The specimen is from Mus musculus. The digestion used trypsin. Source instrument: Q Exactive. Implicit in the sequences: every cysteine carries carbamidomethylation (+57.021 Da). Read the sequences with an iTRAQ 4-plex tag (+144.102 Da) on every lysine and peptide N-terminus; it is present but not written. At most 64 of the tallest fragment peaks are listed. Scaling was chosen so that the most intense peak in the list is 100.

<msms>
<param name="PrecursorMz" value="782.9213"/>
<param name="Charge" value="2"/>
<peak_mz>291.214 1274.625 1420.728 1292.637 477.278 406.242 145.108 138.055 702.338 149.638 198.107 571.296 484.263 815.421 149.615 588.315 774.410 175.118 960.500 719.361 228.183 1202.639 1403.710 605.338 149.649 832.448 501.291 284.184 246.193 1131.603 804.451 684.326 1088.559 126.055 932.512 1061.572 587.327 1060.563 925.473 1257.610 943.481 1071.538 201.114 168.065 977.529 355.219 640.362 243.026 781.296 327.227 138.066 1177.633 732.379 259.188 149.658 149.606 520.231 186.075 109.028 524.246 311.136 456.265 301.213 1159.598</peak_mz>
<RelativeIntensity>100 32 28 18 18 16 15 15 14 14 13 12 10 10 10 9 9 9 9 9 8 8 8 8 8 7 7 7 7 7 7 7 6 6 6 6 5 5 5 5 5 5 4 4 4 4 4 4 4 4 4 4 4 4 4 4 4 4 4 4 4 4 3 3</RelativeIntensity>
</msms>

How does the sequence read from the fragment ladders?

A neutral mass of 1563.828 Da follows from the precursor at m/z 782.9213 with charge 2+.

Take water plus a proton (19.018) as the start and read the y series from the C-terminus:
y1 291.214: +272.196 = K(+144.10)
y2 406.242: +115.028 = D
y3 477.278: +71.036 = A
y4 605.338: +128.060 = Q
y? 977.529: +372.191 = unidentified residues
From the end of the y ladder to the whole peptide (MH+): 587.31 = unidentified residues

b series, N-terminal residue first, counted from a proton (1.007):
b1 301.213: +300.206 = R with the terminal +144.10
b3 501.291: +200.078 = possibly A + E (order not shown)
b4 588.315: +87.024 = S
b5 719.361: +131.046 = M
b6 832.448: +113.087 = L/I
b7 960.500: +128.052 = Q
b8 1088.559: +128.059 = Q
b9 1159.598: +71.039 = A
b10 1274.625: +115.027 = D
Last b ion to whole peptide (MH+, less water): 272.20 = K(+144.10)

These steps get as far as R[200.078 Da]SMLQQADK, leaving the gaps open. L = Leu or Ile.

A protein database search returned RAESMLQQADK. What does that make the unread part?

AE weighs 200.080, for the gap of 200.078.
The whole peptide comes to 1563.828 Da, against 1563.828 measured.

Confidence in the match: 99%
Identified fragments: 291.214 is y1 | 406.242 is y2 | 477.278 is y3 | 605.338 is y4 | 977.529 is y7 | 301.213 is b1 | 501.291 is b3 | 588.315 is b4 | 719.361 is b5 | 832.448 is b6 | 960.500 is b7 | 1088.559 is b8 | 1159.598 is b9 | 1274.625 is b10 | 587.327 is y4-H2O | 355.219 is b2-NH3 | 484.263 is b3-NH3 | 571.296 is b4-NH3 | 702.338 is b5-NH3 | 815.421 is b6-NH3 | 943.481 is b7-NH3 | 1071.538 is b8-NH3 | 1257.610 is b10-NH3 | 804.451 is a6 | 932.512 is a7 | 1060.563 is a8 | 1131.603 is a9 | 774.410 is precursor-NH3(2+) | 145.108 is cleaved tag | 1061.572 is a8 13C